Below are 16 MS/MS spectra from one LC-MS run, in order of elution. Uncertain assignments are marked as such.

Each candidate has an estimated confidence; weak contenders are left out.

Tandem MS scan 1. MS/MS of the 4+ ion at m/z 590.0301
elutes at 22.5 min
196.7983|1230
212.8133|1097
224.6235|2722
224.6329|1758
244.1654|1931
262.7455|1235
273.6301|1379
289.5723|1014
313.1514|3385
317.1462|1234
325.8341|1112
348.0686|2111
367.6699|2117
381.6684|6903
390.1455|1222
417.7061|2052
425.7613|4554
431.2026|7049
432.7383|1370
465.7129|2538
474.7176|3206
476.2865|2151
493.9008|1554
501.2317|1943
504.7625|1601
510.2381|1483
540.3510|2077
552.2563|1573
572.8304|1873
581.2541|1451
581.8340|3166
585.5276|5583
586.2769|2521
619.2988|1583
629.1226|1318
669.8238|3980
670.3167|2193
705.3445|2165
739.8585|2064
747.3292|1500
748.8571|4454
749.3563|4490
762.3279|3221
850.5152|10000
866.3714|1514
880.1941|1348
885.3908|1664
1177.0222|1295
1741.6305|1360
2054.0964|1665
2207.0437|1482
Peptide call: HRHDSEVSATNN[Deamidated]GSHVQQQPK
Confidence in the match: fairly confident
Other contenders: HRHDSEVSATN[Deamidated]NGSHVQQQPK, doubtful
Matched peaks, taking the likeliest candidate:
244.1654	y2
273.6301	b4 2+
317.1462	b5 2+
381.6684	b6 2+
431.2026	b7 2+
432.7383	y7 2+
465.7129	b8-H2O 2+
474.7176	b8 2+
501.2317	b9-H2O 2+
504.7625	y9 2+
510.2381	b9 2+
585.5276	p-H2O 4+
619.2988	y11 2+
669.8238	y12 2+
705.3445	y13 2+
739.8585	y14-H2O 2+
747.3292	b14 2+
748.8571	y14 2+
749.3563	y14 2+ isotope
762.3279	b6

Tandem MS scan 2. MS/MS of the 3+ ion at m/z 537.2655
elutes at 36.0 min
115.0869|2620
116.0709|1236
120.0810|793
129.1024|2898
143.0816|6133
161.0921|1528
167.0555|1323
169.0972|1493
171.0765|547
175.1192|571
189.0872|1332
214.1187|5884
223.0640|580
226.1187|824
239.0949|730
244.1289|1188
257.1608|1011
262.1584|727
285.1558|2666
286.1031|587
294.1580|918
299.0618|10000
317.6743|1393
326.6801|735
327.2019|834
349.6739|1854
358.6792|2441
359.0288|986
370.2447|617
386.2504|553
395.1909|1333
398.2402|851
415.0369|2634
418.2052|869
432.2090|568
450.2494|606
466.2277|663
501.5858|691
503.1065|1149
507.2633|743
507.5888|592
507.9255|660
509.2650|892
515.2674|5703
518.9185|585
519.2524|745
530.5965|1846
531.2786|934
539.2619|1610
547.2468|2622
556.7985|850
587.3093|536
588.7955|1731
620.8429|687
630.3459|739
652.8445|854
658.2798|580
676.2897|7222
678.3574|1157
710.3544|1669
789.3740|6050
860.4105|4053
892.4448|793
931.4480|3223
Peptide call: STDKVVFDEHM[Oxidation]RK isolated at M+2
Confidence in the match: fairly confident
Matched peaks:
120.0810	F immonium
129.1024	y1-H2O
161.0921	a2
171.0765	b2-H2O
189.0872	b2
262.1584	y4-CH4SO 2+
286.1031	b3-H2O
294.1580	y4 2+
326.6801	y5-CH4SO 2+
349.6739	y5-H2O 2+
358.6792	y5 2+
386.2504	y3-CH4SO
432.2090	b4
450.2494	y3
507.2633	y8-CH4SO 2+
507.5888	y12 3+
507.9255	y12 3+ isotope
515.2674	p-CH4SO 3+
530.5965	p-H2O 3+
531.2786	b5
539.2619	y8 2+
556.7985	y9-CH4SO 2+
587.3093	y4
588.7955	y9 2+
620.8429	y10-CH4SO 2+
630.3459	b6
652.8445	y10 2+
678.3574	y11-CH4SO 2+
710.3544	y11 2+
892.4448	b8

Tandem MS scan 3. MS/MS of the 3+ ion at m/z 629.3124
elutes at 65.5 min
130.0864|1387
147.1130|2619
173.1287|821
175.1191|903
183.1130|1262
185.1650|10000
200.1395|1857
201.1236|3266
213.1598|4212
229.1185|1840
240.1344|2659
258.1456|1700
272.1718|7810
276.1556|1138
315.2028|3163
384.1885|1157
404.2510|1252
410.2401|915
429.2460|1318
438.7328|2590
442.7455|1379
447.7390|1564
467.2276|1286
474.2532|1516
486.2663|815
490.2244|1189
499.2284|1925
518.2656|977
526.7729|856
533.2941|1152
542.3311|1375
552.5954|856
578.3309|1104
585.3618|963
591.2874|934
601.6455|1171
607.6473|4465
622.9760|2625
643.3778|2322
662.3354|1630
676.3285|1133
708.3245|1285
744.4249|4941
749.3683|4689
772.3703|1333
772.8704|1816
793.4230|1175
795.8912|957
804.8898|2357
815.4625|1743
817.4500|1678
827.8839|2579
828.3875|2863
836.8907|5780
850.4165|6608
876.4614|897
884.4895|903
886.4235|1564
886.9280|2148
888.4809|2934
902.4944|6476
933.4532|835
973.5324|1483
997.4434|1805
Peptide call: LVEKFEAAM[Oxidation]TSEEKEK isolated at M+1
Confidence in the match: confident
Matched peaks:
130.0864	y1-NH3
147.1130	y1
185.1650	a2
201.1236	int(VE-CO)
213.1598	b2
229.1185	int(VE)
258.1456	y2-H2O
276.1556	y2
404.2510	y3
467.2276	y8-CH4SO 2+
490.2244	y8-H2O 2+
499.2284	y8 2+
518.2656	b9 2+
533.2941	y4
591.2874	y15 3+
607.6473	p-CH4SO 3+
622.9760	p-H2O 3+
662.3354	y5
708.3245	y12 2+
749.3683	y6
772.3703	y13 2+
772.8704	y13 2+ isotope
804.8898	y14-CH4SO 2+
817.4500	b7
827.8839	y14-H2O 2+
828.3875	y14-H2O 2+ isotope
836.8907	y14 2+
850.4165	y7
886.4235	y15 2+
886.9280	y15 2+ isotope
888.4809	b8
933.4532	y8-CH4SO
997.4434	y8

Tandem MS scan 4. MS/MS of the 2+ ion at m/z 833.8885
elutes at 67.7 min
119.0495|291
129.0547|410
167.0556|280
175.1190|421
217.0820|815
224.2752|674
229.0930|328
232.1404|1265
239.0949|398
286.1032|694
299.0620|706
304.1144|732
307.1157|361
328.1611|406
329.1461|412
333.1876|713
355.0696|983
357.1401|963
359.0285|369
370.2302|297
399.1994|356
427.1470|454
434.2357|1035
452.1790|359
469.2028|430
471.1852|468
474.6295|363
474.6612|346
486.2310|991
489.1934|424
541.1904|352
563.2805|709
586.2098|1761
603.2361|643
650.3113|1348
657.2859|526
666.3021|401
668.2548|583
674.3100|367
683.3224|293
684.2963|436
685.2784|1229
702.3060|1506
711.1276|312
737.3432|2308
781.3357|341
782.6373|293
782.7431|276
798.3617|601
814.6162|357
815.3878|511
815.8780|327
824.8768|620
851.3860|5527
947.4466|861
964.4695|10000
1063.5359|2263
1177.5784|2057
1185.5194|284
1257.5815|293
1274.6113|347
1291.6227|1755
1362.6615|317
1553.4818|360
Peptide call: TDSANNVLNSSETTGR isolated at M+1
Confidence in the match: confident
Matched peaks:
175.1190	y1
217.0820	b2
229.0930	int(NN)
232.1404	y2
286.1032	b3-H2O
304.1144	b3
328.1611	int(NNV)
333.1876	y3
357.1401	b4-H2O
399.1994	int(ANNV)
434.2357	y4
471.1852	b5-H2O
489.1934	b5
563.2805	y5
586.2098	b6-NH3
603.2361	b6
650.3113	y6
674.3100	a7
684.2963	b7-H2O
685.2784	b7-NH3
702.3060	b7
737.3432	y7
798.3617	b8-NH3
815.3878	b8
824.8768	p-NH3 2+
851.3860	y8
947.4466	y9-NH3
964.4695	y9
1063.5359	y10
1177.5784	y11
1291.6227	y12
1362.6615	y13

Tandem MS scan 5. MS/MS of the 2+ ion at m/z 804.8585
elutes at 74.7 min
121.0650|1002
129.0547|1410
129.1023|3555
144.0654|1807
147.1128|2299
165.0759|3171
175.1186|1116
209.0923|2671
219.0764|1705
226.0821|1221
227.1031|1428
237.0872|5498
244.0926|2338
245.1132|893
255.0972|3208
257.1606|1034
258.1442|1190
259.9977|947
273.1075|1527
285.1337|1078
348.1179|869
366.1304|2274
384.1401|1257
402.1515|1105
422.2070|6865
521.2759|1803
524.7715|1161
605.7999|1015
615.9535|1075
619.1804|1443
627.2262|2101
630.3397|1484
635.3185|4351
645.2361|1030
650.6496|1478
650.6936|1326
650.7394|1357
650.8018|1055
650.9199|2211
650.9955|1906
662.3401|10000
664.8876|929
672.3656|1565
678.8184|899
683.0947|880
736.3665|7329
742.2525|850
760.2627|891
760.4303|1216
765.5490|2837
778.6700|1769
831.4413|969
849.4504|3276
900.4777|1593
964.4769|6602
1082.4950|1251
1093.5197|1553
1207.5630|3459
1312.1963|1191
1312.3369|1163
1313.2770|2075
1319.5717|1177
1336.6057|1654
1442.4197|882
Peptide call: [Acetyl]-ETENEDLTNVM[Oxidation]QK
Confidence in the match: fairly confident
Matched peaks:
129.1023	y1-H2O
144.0654	a1
147.1128	y1
226.0821	int(EN-H2O)
244.0926	int(EN)
245.1132	a2
255.0972	b2-H2O
257.1606	y2-H2O
258.1442	y2-NH3
273.1075	b2
384.1401	b3-H2O
402.1515	b3
422.2070	y3
521.2759	y4
627.2262	b5-H2O
635.3185	y5
645.2361	b5
672.3656	y6-CH4SO
736.3665	y6
742.2525	b6-H2O
760.2627	b6
831.4413	y7-H2O
849.4504	y7
900.4777	y8-CH4SO
964.4769	y8
1093.5197	y9
1207.5630	y10
1319.5717	y11-NH3
1336.6057	y11

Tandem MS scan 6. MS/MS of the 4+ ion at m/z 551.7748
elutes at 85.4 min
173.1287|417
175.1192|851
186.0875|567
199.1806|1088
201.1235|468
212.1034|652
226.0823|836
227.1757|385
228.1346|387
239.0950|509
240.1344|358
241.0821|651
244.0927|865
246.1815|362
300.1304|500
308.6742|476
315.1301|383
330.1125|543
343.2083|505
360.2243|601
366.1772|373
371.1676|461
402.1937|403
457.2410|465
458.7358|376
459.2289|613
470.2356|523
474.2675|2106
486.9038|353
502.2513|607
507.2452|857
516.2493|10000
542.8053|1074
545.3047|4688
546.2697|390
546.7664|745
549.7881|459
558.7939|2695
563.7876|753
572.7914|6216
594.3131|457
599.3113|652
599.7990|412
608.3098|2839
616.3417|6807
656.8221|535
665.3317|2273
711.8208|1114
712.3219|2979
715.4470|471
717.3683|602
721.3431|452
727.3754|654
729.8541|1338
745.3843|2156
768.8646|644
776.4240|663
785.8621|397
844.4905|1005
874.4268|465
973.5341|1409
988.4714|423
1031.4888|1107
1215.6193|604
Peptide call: IDHTLHAENLANEEAANNVK isolated at M+1
Confidence in the match: confident
Matched peaks:
186.0875	int(AN)
201.1235	a2
226.0823	int(EN-H2O)
228.1346	int(NL)
244.0927	int(EN)
246.1815	y2
300.1304	int(ANN)
308.6742	y6 2+
315.1301	int(AEN)
360.2243	y3
366.1772	b3
371.1676	int(AANN)
457.2410	y4-NH3
459.2289	b8 2+
474.2675	y4
486.9038	b13 3+
507.2452	b9-H2O 2+
516.2493	b9 2+
545.3047	y5
563.7876	b10-H2O 2+
572.7914	b10 2+
599.3113	y6-NH3
599.7990	b11-NH3 2+
608.3098	b11 2+
616.3417	y6
656.8221	b12-NH3 2+
665.3317	b12 2+
717.3683	b6
721.3431	b13-NH3 2+
727.3754	y7-H2O
729.8541	b13 2+
745.3843	y7
785.8621	b14-NH3 2+
874.4268	y8
988.4714	y9
1031.4888	b9
1215.6193	b11

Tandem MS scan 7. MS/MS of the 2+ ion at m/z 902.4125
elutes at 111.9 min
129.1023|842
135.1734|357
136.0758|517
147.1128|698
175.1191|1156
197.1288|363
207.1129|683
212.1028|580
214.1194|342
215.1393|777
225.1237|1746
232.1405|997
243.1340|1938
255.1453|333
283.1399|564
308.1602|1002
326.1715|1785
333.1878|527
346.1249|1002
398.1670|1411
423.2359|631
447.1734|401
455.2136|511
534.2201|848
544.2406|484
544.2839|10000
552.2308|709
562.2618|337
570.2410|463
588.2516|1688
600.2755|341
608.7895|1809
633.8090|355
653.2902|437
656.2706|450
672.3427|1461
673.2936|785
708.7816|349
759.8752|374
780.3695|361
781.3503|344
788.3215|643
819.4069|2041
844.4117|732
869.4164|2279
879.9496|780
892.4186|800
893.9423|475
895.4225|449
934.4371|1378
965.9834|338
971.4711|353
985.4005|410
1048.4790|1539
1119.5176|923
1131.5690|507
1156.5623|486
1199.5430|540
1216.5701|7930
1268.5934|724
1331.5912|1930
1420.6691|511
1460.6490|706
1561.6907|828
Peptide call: [Acetyl]-VTTEDPANDFQPNTGR
Confidence in the match: leaning
Matched peaks:
175.1191	y1
212.1028	int(PN)
215.1393	a2
225.1237	b2-H2O
232.1405	y2
243.1340	b2
283.1399	int(PAN)
326.1715	b3-H2O
333.1878	y3
346.1249	int(TED)
398.1670	int(DPAN)
447.1734	int(TTED)
455.2136	b4-H2O
544.2839	y5
570.2410	b5-H2O
588.2516	b5
600.2755	y11-NH3 2+
608.7895	y11 2+
672.3427	y6
673.2936	int(PANDFQ)
781.3503	y14 2+
819.4069	y7
934.4371	y8
1048.4790	y9
1119.5176	y10
1199.5430	y11-NH3
1216.5701	y11
1331.5912	y12
1460.6490	y13
1561.6907	y14

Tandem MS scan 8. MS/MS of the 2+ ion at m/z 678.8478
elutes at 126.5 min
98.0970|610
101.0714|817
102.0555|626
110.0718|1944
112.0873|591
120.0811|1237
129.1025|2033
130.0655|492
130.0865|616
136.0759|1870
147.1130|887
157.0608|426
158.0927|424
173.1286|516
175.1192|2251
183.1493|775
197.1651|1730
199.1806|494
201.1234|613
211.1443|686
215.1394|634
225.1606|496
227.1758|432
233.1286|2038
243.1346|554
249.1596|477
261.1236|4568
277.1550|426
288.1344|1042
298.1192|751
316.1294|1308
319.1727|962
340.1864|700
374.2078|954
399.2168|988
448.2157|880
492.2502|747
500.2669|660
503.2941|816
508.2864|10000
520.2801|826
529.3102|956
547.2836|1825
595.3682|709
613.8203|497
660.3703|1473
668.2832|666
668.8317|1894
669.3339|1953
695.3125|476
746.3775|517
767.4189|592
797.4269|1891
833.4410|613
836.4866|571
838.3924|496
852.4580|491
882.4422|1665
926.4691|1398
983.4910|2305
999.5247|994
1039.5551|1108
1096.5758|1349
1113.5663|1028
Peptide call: EWLEHIVEGSR isolated at M+2
Confidence in the match: confident
Matched peaks:
102.0555	a1
110.0718	H immonium
112.0873	R-NH3 immonium
158.0927	y1-NH3
175.1192	y1
288.1344	a2
298.1192	b2-H2O
316.1294	b2
319.1727	y3
399.2168	y7 2+
448.2157	y4
520.2801	y9 2+
547.2836	y5
660.3703	y6
668.8317	p-H2O 2+
669.3339	p-NH3 2+
695.3125	b5
797.4269	y7
926.4691	y8
1039.5551	y9

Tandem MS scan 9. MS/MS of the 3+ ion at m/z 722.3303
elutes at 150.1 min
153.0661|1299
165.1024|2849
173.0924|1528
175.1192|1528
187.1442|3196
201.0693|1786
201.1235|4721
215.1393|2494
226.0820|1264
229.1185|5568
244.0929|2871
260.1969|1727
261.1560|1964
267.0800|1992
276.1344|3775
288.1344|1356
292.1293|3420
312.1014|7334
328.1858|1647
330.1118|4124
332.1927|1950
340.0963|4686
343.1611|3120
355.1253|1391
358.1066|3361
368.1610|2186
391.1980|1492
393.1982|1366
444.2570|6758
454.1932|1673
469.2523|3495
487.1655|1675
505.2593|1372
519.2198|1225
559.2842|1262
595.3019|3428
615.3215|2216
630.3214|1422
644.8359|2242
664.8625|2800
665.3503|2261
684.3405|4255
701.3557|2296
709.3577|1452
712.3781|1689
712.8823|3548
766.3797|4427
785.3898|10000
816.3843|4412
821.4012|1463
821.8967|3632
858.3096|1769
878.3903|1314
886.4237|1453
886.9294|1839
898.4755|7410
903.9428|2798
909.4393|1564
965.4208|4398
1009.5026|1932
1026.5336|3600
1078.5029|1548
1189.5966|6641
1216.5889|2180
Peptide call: EC[Nethylmaleimide]FQNEVYQLTSQHANK isolated at M+1
Confidence in the match: confident
Matched peaks:
187.1442	int(LT-CO)
201.1235	int(EV-CO)
215.1393	int(LT)
226.0820	int(NE-H2O)
229.1185	int(EV)
244.0929	int(NE)
261.1560	y2
276.1344	int(FQ)
292.1293	int(YQ)
330.1118	a2
332.1927	y3
340.0963	b2-H2O
343.1611	int(NEV)
358.1066	b2
391.1980	int(VYQ)
393.1982	y7 2+
469.2523	y4
487.1655	b3-H2O
505.2593	y9-NH3 2+
519.2198	int(FQNE)
595.3019	y10 2+
644.8359	y11 2+
684.3405	y6
709.3577	y12 2+
766.3797	y13 2+
785.3898	y7
821.4012	y14-H2O 2+
821.8967	y14-NH3 2+
858.3096	b6-H2O
898.4755	y8
903.9428	y15 2+
1009.5026	y9-NH3
1026.5336	y9
1189.5966	y10

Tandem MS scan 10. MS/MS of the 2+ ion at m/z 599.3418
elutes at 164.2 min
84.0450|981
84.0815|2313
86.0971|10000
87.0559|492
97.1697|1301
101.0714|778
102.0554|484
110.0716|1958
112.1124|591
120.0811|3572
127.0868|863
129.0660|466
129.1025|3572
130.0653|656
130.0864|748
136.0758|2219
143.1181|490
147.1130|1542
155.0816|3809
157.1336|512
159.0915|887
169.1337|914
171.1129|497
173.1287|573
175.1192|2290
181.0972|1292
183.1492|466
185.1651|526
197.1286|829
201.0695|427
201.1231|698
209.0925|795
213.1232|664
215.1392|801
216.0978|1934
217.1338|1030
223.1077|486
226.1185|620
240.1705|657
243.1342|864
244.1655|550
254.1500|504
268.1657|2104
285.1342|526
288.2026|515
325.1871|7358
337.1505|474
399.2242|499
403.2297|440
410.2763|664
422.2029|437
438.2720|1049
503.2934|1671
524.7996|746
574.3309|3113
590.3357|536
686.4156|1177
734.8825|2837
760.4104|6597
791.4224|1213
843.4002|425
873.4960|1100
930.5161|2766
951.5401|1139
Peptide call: [Delta:H(2)C(2)]-AGLGLWASQIR
Confidence in the match: fairly confident
Matched peaks:
84.0450	Q-NH3 immonium
86.0971	L/I immonium
101.0714	Q immonium
127.0868	a2
143.1181	int(GL-CO)
155.0816	b2
159.0915	W immonium
171.1129	int(GL)
175.1192	y1
216.0978	int(SQ)
240.1705	a3
268.1657	b3
288.2026	y2
325.1871	b4
410.2763	a5
438.2720	b5
503.2934	y4
574.3309	y5
590.3357	p-H2O 2+
760.4104	y6
873.4960	y7
930.5161	y8

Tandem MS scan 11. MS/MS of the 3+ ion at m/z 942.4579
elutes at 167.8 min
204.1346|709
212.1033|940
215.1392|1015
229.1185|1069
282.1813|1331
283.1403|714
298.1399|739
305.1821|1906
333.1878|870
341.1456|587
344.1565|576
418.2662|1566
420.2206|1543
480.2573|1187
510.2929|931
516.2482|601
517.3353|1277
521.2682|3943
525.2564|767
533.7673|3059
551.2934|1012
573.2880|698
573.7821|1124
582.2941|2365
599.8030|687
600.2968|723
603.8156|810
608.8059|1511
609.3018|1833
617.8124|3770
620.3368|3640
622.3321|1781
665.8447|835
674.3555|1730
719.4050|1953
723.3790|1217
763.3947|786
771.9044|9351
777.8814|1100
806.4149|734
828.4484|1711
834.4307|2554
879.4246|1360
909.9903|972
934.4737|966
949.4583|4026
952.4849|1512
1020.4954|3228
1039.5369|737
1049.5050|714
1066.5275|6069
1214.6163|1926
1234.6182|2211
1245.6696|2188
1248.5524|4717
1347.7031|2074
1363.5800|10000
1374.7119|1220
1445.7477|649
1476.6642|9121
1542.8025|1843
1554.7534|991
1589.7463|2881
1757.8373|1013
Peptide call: SVHGVAATTQNPAIIDC[Nethylmaleimide]ADDVVTSSAR isolated at M+2
Confidence in the match: confident
Matched peaks:
212.1033	int(NP)
229.1185	int(ID)
282.1813	int(PAI)
283.1403	int(NPA)
333.1878	y3
344.1565	int(TQN)
420.2206	y4
480.2573	b5
510.2929	int(PAIID)
521.2682	y5
525.2564	b11-NH3 2+
533.7673	b11 2+
551.2934	b6
573.2880	b12-H2O 2+
573.7821	b12-NH3 2+
582.2941	b12 2+
608.8059	b13-H2O 2+
609.3018	b13-NH3 2+
617.8124	b13 2+
620.3368	y6
622.3321	b7
665.8447	b14-NH3 2+
674.3555	b14 2+
719.4050	y7
723.3790	b8
806.4149	b9-H2O
834.4307	y8
879.4246	y16 2+
934.4737	b10-H2O
949.4583	y9
952.4849	b10
1020.4954	y10
1049.5050	b11-NH3
1066.5275	b11
1234.6182	b13
1248.5524	y11
1347.7031	b14
1363.5800	y12
1476.6642	y13
1589.7463	y14
1757.8373	y16

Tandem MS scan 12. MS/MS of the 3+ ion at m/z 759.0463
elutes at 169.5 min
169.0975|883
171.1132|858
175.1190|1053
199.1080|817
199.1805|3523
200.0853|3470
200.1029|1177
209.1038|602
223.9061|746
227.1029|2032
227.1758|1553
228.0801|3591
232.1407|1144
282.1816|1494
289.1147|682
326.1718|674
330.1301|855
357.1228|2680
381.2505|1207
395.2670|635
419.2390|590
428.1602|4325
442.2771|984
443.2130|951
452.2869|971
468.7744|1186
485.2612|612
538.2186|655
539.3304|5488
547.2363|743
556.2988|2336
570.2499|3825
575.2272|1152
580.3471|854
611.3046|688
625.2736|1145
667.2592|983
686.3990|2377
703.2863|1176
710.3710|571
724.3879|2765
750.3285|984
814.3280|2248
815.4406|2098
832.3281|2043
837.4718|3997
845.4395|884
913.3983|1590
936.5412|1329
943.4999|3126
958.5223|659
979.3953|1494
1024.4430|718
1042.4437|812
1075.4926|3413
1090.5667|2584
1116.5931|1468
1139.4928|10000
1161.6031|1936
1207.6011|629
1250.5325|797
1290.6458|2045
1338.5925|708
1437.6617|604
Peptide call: IIEEAPAIVAQPEVFEDM[Oxidation]EK isolated at M+1
Confidence in the match: confident
Matched peaks:
199.1805	a2
227.1758	b2
282.1816	int(PAI)
326.1718	int(PEV)
330.1301	int(EEA)
381.2505	int(PAIV)
443.2130	int(IEEA)
452.2869	int(PAIVA)
485.2612	b4
538.2186	y4
556.2988	b5
570.2499	y9 2+
580.3471	int(PAIVAQ)
625.2736	y10-H2O 2+
667.2592	y5
724.3879	b7
750.3285	y6-CH4SO
814.3280	y6
837.4718	b8
913.3983	y7
936.5412	b9
1042.4437	y8
1075.4926	y9-CH4SO
1139.4928	y9
1250.5325	y10-NH3
1338.5925	y11
1437.6617	y12

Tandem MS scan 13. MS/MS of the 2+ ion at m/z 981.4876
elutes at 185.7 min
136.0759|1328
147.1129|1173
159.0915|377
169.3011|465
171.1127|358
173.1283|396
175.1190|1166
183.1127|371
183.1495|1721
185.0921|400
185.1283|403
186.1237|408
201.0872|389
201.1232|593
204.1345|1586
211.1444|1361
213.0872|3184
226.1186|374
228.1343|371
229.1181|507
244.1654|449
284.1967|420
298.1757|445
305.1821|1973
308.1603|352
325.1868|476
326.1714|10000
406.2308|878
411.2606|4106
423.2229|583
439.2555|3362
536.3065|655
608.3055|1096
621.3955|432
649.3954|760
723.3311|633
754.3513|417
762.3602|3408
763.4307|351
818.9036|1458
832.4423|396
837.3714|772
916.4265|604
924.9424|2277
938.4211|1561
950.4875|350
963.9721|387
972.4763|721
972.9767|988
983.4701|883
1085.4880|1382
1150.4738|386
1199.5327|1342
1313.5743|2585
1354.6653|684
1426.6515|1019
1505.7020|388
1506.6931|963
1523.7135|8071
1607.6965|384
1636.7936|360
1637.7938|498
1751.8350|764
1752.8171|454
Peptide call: IPDLPINNFTNDW[Oxidation]TTGK
Confidence in the match: fairly confident
Matched peaks:
147.1129	y1
159.0915	W immonium
183.1495	a2
185.0921	int(PD-CO)
186.1237	y2-H2O
201.1232	int(DL-CO)
204.1345	y2
211.1444	b2
213.0872	int(PD)
228.1343	int(IN)
229.1181	int(DL)
298.1757	a3
305.1821	y3
308.1603	b3-H2O
325.1868	int(PIN)
326.1714	b3
406.2308	y4
411.2606	a4
423.2229	int(PDLP)
439.2555	b4
536.3065	b5
608.3055	y5
621.3955	a6
649.3954	b6
723.3311	y6
762.3602	y13 2+
763.4307	b7
818.9036	y14 2+
837.3714	y7
916.4265	y16-NH3 2+
924.9424	y16 2+
938.4211	y8
972.4763	p-H2O 2+
972.9767	p-NH3 2+
1085.4880	y9
1199.5327	y10
1313.5743	y11
1354.6653	b12
1426.6515	y12
1505.7020	y13-H2O
1506.6931	y13-NH3
1523.7135	y13
1636.7936	y14
1637.7938	y14 isotope
1751.8350	y15

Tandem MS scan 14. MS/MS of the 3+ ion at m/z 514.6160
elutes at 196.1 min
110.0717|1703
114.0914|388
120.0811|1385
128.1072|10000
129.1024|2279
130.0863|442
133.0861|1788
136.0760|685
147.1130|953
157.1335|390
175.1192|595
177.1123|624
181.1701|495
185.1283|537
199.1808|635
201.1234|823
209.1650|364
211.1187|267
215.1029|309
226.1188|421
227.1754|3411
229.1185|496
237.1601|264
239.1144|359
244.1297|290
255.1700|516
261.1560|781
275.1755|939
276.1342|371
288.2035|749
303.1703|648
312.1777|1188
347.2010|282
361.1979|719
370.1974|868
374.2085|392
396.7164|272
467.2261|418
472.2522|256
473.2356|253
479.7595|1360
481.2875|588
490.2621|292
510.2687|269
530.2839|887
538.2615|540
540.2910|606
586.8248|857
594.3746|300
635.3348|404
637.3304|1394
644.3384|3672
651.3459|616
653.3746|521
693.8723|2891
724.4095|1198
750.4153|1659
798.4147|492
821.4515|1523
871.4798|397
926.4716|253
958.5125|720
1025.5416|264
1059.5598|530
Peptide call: [Acetyl]-IVDITHALFQTNK
Confidence in the match: leaning
Matched peaks:
110.0717	H immonium
120.0811	F immonium
128.1072	a1
129.1024	y1-H2O
130.0863	y1-NH3
147.1130	y1
157.1335	int(AL-CO)
185.1283	int(AL)
201.1234	int(DI-CO)
211.1187	int(TH-CO)
215.1029	int(VD)
227.1754	a2
229.1185	int(DI)
237.1601	b2-H2O
239.1144	int(TH)
244.1297	y2-NH3
255.1700	b2
261.1560	y2
276.1342	int(FQ)
361.1979	b6 2+
370.1974	b3
396.7164	b7 2+
467.2261	int(DITH)
472.2522	y4-H2O
473.2356	y4-NH3
479.7595	y8 2+
490.2621	y4
530.2839	y9 2+
586.8248	y10 2+
635.3348	y11-H2O 2+
637.3304	y5
644.3384	y11 2+
693.8723	y12 2+
750.4153	y6
821.4515	y7
958.5125	y8
1059.5598	y9

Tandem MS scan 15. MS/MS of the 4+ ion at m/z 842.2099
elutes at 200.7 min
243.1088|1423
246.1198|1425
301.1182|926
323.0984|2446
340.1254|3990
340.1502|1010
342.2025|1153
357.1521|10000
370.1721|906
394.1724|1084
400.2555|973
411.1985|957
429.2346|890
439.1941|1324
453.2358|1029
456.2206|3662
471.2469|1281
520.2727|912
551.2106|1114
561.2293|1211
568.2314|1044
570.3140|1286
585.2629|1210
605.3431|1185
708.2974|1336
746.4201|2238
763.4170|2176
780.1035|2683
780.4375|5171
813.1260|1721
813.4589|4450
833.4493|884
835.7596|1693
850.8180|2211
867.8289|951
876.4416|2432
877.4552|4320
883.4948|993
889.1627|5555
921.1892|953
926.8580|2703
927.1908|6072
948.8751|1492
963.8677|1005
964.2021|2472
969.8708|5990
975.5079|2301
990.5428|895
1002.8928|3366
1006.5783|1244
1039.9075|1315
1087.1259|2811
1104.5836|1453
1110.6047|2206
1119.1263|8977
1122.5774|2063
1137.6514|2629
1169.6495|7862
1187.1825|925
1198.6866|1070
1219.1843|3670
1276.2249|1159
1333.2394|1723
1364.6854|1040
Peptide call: NNQVEIDLVTPEGLRPLKEININGTIAVM[Oxidation]R isolated at M+3
Confidence in the match: fairly confident
Matched peaks:
243.1088	int(NQ)
340.1254	b3-NH3
342.2025	int(VEI)
357.1521	b3
429.2346	int(DLVT)
439.1941	b4-NH3
456.2206	b4
471.2469	int(EIDL)
568.2314	b5-NH3
585.2629	b5
605.3431	y5
746.4201	y20 3+
763.4170	y7
780.1035	y21 3+
780.4375	y21 3+ isotope
813.1260	y22 3+
813.4589	y8-CH4SO
850.8180	y23 3+
877.4552	y8
889.1627	y24 3+
926.8580	y25 3+
927.1908	y25 3+ isotope
969.8708	y26 3+
990.5428	y9
1002.8928	y27 3+
1087.1259	y20-CH4SO 2+
1104.5836	y10
1110.6047	y20-NH3 2+
1119.1263	y20 2+
1137.6514	y21-CH4SO 2+
1169.6495	y21 2+
1187.1825	y22-CH4SO 2+
1219.1843	y22 2+
1333.2394	y24 2+

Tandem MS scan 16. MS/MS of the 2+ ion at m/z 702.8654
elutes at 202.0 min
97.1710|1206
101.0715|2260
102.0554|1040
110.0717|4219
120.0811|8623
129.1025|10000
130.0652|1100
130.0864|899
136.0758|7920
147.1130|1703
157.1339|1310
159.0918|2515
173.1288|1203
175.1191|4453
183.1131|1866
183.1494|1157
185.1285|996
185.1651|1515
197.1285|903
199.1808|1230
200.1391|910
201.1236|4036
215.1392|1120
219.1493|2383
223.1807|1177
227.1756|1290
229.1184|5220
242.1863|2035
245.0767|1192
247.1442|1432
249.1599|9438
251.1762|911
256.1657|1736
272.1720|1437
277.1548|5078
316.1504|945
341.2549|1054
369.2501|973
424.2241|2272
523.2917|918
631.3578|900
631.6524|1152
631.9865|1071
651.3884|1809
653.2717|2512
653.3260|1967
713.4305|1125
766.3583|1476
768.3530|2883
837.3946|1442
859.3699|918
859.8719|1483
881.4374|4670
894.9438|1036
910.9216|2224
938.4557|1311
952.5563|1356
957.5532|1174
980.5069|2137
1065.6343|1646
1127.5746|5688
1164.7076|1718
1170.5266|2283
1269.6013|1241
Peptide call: YIFVIDYISDR isolated at M+1
Confidence in the match: confident
Matched peaks:
120.0811	F immonium
136.0758	Y immonium
175.1191	y1
249.1599	a2
277.1548	b2
316.1504	int(ISD)
424.2241	b3
523.2917	b4
653.3260	y5
768.3530	y6
881.4374	y7
980.5069	y8
1127.5746	y9

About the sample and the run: The sample was taken from Drosophila melanogaster. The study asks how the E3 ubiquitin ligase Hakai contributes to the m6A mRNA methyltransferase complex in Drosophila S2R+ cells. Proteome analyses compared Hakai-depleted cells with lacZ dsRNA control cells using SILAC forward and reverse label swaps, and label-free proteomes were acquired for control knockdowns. Sample conditions: strain: S2R+; material: cells; genotype: control knockdown (lacZ dsRNA). The enzyme used for digestion was trypsin. Acquisition: HCD on Q Exactive Plus.